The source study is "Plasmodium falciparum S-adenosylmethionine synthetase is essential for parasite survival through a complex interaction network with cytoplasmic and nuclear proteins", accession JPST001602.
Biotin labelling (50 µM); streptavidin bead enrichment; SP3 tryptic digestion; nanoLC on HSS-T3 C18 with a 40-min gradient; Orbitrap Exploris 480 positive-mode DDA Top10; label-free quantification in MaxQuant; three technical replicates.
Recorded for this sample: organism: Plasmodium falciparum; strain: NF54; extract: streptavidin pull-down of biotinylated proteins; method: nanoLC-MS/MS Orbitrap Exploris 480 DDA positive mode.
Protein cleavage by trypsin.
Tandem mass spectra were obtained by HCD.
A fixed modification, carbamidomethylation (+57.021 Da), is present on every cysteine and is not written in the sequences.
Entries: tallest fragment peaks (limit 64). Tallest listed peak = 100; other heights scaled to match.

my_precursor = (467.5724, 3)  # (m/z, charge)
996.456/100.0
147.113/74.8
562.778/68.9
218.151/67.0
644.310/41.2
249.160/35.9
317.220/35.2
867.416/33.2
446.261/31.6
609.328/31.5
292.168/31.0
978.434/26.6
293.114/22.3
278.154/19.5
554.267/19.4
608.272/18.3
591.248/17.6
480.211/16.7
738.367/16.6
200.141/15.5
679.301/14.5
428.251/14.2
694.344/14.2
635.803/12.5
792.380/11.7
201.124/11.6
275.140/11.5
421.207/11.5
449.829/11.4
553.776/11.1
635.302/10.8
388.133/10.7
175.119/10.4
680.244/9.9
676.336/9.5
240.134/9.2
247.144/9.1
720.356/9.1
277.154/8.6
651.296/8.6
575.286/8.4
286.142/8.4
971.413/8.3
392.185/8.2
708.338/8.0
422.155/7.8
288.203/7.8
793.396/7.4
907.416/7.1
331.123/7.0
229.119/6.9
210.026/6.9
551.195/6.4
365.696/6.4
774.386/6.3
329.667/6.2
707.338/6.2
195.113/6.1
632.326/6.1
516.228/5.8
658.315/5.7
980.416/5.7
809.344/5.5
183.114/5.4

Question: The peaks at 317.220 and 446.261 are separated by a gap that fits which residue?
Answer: Between the peaks lies a gap of 129.041, matching glutamate (E), for which the residue mass is 129.043.

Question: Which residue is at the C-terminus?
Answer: Lysine, i.e. K.

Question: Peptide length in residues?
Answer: A total of 11 residues.

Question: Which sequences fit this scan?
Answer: LYKEEEYEVAK 99%

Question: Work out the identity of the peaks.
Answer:
  996.456 y_8
  147.113 y_1
  562.778 y_9^2
  218.151 y_2
  644.310 y_10^2
  249.160 a_2
  317.220 y_3
  867.416 y_7
  446.261 y_4
  609.328 y_5
  292.168 internal-YK
  293.114 internal-EY
  554.267 y_9-NH3^2
  738.367 y_6
  200.141 y_2-H2O
  428.251 y_4-H2O
  635.803 y_10-NH3^2
  792.380 b_6
  201.124 y_2-NH3
  421.207 internal-YKE
  553.776 y_9-H2O^2
  635.302 y_10-H2O^2
  388.133 internal-EEE
  720.356 y_6-H2O
  277.154 b_2
  392.185 internal-YEV
  422.155 internal-EEY
  229.119 internal-EV

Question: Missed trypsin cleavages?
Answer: No cut occurred after K3, so the count is 1.

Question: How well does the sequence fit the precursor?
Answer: With a calculated m/z of 467.5696, the error comes to +5.9 ppm.

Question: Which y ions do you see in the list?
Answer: y1, y2, y3, y4, y5, y6, y7, y8, y9 and y10.